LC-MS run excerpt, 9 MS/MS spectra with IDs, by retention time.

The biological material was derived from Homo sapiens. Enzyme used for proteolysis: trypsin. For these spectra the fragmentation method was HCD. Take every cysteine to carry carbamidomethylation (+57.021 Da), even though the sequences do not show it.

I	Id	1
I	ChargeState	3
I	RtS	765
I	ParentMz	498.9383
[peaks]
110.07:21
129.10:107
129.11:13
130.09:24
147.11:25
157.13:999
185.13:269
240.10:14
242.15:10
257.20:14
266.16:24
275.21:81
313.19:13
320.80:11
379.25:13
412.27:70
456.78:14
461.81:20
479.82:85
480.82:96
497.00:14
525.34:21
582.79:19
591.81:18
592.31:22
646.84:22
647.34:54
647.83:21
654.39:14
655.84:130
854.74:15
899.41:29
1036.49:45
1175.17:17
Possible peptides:
- ALQEERNELHKK | 0.99
Calculated monoisotopic mass: 1493.7950 Da
Bonds covered: 7 of 11
Protein's organism: Homo sapiens
Order not shown by the fragments: A1-L2, E4-N7
Fragment assignments:
imm(H) 110.07
y1-H2O 129.10
y1-NH3 130.09
y1 147.11
a2 157.13
b2 185.13
LQ internal 242.15
y2-H2O 257.20
HK internal 266.16
y2 275.21
b3 313.19
LHK internal 379.25
y3 412.27
y4 525.34
y9^2 591.81
y9^2+i 592.31
y10-H2O^2 646.84
y10-NH3^2 647.34
y5 654.39
y10^2 655.84

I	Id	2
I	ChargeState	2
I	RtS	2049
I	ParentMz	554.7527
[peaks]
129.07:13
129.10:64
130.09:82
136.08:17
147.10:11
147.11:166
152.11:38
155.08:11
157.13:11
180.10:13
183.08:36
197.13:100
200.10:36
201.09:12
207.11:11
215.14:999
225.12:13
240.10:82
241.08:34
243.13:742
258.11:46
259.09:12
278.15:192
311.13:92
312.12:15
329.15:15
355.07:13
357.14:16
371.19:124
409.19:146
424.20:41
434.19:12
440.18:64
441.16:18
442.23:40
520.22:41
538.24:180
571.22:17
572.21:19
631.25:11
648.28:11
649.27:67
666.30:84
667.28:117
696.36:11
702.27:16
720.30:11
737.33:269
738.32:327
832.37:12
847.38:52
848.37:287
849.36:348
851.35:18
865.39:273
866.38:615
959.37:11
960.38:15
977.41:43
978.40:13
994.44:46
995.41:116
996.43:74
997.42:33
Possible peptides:
- LEQAQ[Deamidated]EMMK | 0.95
Calculated monoisotopic mass: 1107.4940 Da
Bonds covered: 8 of 8
Protein's organism: Homo sapiens
Order not shown by the fragments: none
Fragment assignments:
y1-H2O 129.10
y1-NH3 130.09
y1 147.11
QA internal 200.10
AQ[Deamidated] internal 201.09
a2 215.14
b2-H2O 225.12
EQ-H2O internal 240.10
Q[Deamidated]E-H2O internal 241.08
b2 243.13
EQ internal 258.11
Q[Deamidated]E internal 259.09
y2 278.15
EQA-H2O internal 311.13
EQA internal 329.15
b3 371.19
y3 409.19
b4 442.23
y4-H2O 520.22
y4 538.24
y5-H2O 649.27
y5 667.28
y6 738.32
y7-H2O 848.37
y7-NH3 849.36
y7 866.38
y8-H2O 977.41
y8-NH3 978.40
y8 995.41

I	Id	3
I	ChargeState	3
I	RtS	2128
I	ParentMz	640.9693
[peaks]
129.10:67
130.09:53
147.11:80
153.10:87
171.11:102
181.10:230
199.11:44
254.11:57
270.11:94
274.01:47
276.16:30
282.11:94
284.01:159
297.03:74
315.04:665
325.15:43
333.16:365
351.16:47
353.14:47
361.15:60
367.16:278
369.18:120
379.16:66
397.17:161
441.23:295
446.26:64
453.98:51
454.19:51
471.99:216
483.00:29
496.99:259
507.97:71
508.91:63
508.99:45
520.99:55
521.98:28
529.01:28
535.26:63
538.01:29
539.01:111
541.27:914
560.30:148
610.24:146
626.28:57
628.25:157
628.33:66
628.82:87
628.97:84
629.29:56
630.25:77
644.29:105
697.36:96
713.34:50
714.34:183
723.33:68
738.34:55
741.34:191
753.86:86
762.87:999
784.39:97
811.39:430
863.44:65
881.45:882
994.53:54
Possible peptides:
- [Gln->pyro-Glu]-QSTPPGDSSSLPSHNGLEK | 0.99
Calculated monoisotopic mass: 1919.8861 Da
Bonds covered: 11 of 18
Protein's organism: Homo sapiens
Order not shown by the fragments: Q1-T3, G6-S10, G16-L17
Fragment assignments:
y1-H2O 129.10
y1-NH3 130.09
y1 147.11
GL internal 171.11
TP-H2O internal 181.10
TP internal 199.11
PGD internal 270.11
y2 276.16
b3-H2O 282.11
PPGD internal 367.16
a4 369.18
b4-H2O 379.16
b4 397.17
y8^2 441.23
y4 446.26
PPGDS internal 454.19
y16^3 541.27
y5 560.30
y6 697.36
y14^2 714.34
y15-H2O^2 753.86
y15^2 762.87
y7 784.39
y16^2 811.39
y8-H2O 863.44
y8 881.45
y9 994.53

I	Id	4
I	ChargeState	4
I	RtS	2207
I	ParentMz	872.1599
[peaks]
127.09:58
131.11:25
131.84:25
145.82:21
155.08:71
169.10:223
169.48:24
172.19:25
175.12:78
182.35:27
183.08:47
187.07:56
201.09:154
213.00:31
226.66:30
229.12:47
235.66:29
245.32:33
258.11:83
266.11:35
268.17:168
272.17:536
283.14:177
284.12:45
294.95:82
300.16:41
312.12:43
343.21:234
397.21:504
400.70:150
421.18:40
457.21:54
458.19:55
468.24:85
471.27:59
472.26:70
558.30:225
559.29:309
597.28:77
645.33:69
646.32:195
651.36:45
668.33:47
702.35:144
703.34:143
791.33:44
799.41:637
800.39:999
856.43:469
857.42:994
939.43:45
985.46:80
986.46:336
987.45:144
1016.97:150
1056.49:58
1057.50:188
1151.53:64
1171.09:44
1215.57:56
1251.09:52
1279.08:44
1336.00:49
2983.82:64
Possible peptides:
- SSPGQPEAGPEGAQERPSQAAPAVEAEGPGSSQ[Deamidated]APR | 0.90
Calculated monoisotopic mass: 3484.6091 Da
Bonds covered: 13 of 35
Protein's organism: Homo sapiens
Order not shown by the fragments: S1-Q5, P6-A21, P22-E25
Fragment assignments:
PG-CO internal 127.09
PG internal 155.08
AP internal 169.10
y1 175.12
EA-H2O internal 183.08
EG internal 187.07
EA internal 201.09
VE internal 229.12
QE internal 258.11
GPE-H2O internal 266.11
PAV internal 268.17
y2 272.17
PGQ internal 283.14
GPE internal 284.12
AVE internal 300.16
y3 343.21
PAVE internal 397.21
y8^2 400.70
b5 457.21
PGSSQ[Deamidated] internal 458.19
y4 472.26
y5 559.29
y6 646.32
y7 703.34
y8 800.39
y9 857.42
y10 986.46
b21^2 1016.97
b22-H2O^2 1056.49
y11 1057.50

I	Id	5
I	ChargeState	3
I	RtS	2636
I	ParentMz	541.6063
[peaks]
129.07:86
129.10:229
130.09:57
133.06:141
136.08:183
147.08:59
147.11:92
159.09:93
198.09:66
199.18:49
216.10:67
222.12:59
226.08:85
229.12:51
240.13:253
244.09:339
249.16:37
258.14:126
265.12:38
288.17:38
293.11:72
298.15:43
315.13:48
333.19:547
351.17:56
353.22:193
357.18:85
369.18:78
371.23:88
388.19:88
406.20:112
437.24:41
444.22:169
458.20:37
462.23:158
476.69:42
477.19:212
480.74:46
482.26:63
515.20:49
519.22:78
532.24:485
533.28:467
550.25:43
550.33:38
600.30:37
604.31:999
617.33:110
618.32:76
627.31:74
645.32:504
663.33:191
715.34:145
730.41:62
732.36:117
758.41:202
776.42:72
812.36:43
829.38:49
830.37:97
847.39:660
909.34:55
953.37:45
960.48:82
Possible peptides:
- EKEYLLN[Deamidated]QAAEWK | 0.95
Calculated monoisotopic mass: 1621.7988 Da
Bonds covered: 10 of 12
Protein's organism: Homo sapiens
Order not shown by the fragments: E1-K2, E3-Y4
Fragment assignments:
y1-H2O 129.10
y1-NH3 130.09
imm(Y) 136.08
y1 147.11
imm(W) 159.09
N[Deamidated]Q-CO internal 216.10
LN[Deamidated] internal 229.12
b2-H2O 240.13
N[Deamidated]Q internal 244.09
b2 258.14
EY-CO internal 265.12
EY internal 293.11
N[Deamidated]QA internal 315.13
y2 333.19
LN[Deamidated]Q internal 357.18
b3-H2O 369.18
EYL-H2O internal 388.19
EYL internal 406.20
y3-H2O 444.22
AAEW internal 458.20
y3 462.23
y8^2 480.74
b4-H2O 532.24
y4 533.28
b4 550.25
y5 604.31
b5-H2O 645.32
b5 663.33
y6-NH3 715.34
y6 732.36
b6-H2O 758.41
b6 776.42
y7-H2O 829.38
y7-NH3 830.37
y7 847.39
y8 960.48

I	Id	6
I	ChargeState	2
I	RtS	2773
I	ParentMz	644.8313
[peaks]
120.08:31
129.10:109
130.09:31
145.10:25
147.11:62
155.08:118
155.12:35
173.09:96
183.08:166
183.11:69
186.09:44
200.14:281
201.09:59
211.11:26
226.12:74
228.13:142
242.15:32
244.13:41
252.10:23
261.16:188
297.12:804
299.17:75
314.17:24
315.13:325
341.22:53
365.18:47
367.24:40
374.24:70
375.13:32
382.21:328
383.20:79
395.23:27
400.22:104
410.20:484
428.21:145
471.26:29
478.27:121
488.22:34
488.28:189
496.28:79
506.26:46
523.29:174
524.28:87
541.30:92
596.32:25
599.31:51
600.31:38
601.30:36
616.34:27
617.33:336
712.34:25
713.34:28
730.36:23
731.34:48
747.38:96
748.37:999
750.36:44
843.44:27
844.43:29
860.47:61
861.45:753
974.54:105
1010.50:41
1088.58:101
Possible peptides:
- EANLLMQ[Deamidated]NLNK | 0.98
Calculated monoisotopic mass: 1287.6493 Da
Bonds covered: 9 of 10
Protein's organism: Homo sapiens
Order not shown by the fragments: E1-A2
Fragment assignments:
y1-H2O 129.10
y1-NH3 130.09
y1 147.11
a2 173.09
b2-H2O 183.08
AN internal 186.09
NL-CO internal 200.14
b2 201.09
NL internal 228.13
y2-NH3 244.13
y2 261.16
b3-H2O 297.12
ANL internal 299.17
b3 315.13
NLL internal 341.22
y3 374.24
MQ[Deamidated]N internal 375.13
a4 400.22
b4-H2O 410.20
b4 428.21
y4-NH3 471.26
LMQ[Deamidated]N internal 488.22
y4 488.28
b5-H2O 523.29
b5 541.30
y5 617.33
y6-NH3 731.34
y6 748.37
y7-NH3 844.43
y7 861.45
y8 974.54
b9-H2O 1010.50
y9 1088.58

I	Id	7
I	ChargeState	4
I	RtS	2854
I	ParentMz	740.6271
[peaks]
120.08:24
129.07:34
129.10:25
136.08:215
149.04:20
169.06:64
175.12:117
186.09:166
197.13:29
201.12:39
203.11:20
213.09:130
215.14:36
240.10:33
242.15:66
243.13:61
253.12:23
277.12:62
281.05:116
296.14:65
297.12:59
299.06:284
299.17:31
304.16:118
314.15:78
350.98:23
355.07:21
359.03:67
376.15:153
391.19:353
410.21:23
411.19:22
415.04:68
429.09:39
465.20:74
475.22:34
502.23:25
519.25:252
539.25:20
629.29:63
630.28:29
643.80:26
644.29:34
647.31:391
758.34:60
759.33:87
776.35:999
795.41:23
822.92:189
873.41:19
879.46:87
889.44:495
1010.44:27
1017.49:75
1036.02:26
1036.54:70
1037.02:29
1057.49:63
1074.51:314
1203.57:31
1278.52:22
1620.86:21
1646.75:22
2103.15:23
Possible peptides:
- RKEITSHFQSTLTDIQGQIEQQSER | 0.90
Calculated monoisotopic mass: 2958.4795 Da
Bonds covered: 11 of 24
Protein's organism: Homo sapiens
Order not shown by the fragments: R1-D14
Fragment assignments:
imm(F) 120.08
y1 175.12
QG internal 186.09
IT-H2O internal 197.13
IT internal 215.14
IQ internal 242.15
EI internal 243.13
IQG internal 299.17
y2 304.16
QGQ internal 314.15
y3 391.19
y4-NH3 502.23
y4 519.25
y5-H2O 629.29
y5-NH3 630.28
y5 647.31
y6-H2O 758.34
y6-NH3 759.33
y6 776.35
b14^2 822.92
b15^2 879.46
y7 889.44
y8 1017.49
b18^2 1036.02
y9-NH3 1057.49
y9 1074.51

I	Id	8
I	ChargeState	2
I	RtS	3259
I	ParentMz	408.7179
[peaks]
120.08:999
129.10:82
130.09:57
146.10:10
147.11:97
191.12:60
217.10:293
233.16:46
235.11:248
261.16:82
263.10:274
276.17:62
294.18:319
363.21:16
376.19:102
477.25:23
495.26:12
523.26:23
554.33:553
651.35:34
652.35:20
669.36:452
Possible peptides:
- FDFLFK | 0.95
Calculated monoisotopic mass: 815.4218 Da
Bonds covered: 4 of 5
Protein's organism: Homo sapiens
Order not shown by the fragments: F3-L4
Fragment assignments:
imm(F) 120.08
y1-H2O 129.10
y1-NH3 130.09
y1 147.11
FL-CO internal 233.16
a2 235.11
FL internal 261.16
b2 263.10
y2-H2O 276.17
y2 294.18
DFL internal 376.19
a4 495.26
b4 523.26
y4 554.33
y5-H2O 651.35
y5 669.36

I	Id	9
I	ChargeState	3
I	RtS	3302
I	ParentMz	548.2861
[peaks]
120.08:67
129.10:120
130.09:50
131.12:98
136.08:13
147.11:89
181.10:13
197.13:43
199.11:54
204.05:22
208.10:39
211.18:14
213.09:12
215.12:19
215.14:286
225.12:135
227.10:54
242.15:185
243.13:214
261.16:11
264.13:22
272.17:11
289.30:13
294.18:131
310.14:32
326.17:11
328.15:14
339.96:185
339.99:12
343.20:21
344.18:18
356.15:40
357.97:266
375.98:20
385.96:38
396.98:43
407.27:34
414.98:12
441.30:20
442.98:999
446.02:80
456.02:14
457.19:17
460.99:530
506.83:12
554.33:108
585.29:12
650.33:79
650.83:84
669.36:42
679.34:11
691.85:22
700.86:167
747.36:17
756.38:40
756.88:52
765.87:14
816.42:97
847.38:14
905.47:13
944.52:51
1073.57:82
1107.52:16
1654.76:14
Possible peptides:
- LQTPEEKFDFLFK selected as M+1 | 0.85
- LQ[Deamidated]TPEEKFDFLFK | 0.05
Calculated monoisotopic mass: 1640.8450 Da
Bonds covered: 10 of 12
Protein's organism: Homo sapiens
Order not shown by the fragments: L1-Q2, P4-E5
Fragment assignments (best match):
imm(F) 120.08
y1-H2O 129.10
y1-NH3 130.09
y1 147.11
b2-NH3 225.12
b2 242.15
y2 294.18
TPE-H2O internal 310.14
b3-NH3 326.17
TPE internal 328.15
b3 343.20
PEE internal 356.15
y3 407.27
TPEE internal 457.19
y4 554.33
y10^2 650.33
y10^2+i 650.83
y5 669.36
y11-H2O^2 691.85
y11^2 700.86
y12-NH3^2 756.38
y12-NH3^2+i 756.88
y6 816.42
y7 944.52
y8 1073.57